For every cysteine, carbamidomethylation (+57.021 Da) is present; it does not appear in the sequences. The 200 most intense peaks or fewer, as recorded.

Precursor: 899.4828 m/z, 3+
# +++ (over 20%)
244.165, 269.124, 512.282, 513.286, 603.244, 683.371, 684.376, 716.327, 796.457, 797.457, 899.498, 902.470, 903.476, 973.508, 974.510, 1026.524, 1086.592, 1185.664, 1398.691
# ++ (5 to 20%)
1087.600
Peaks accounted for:
mz,ion
244.165,y2 +PK
512.282,y5 +PGN
902.470,y8 +YNL
973.508,y9 +A
1086.592,y10 +L
1185.664,y11 +V
683.371,b7
796.457,b8 +L
1398.691,b14
269.124,PGN internal
603.244,PM[Oxidation]TAGE internal
513.286,y5 13C
797.457,b8 13C
903.476,y8 13C
974.510,y9 13C
1087.600,y10 13C
Likeliest peptide: VGEGVQLLPM[Oxidation]TAGEIVLAYNLPGNPK (probable, 90%)
Modifications: oxidation on M10 | Elemental formula: C121H198N30O37S | Precursor mass error: +0.4 ppm | Explained intensity: 81% | Cleavages seen: 9 of 25 | Residues whose order the peaks leave open: V1-L7, P9-E14, Y19-L21, P22-N24, P25-K26

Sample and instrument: Sample details: material: biological traces on historical clothing; extract: SDS-PAGE single band, trypsin digest. Protease: trypsin. Acquisition instrument: Orbitrap Astral.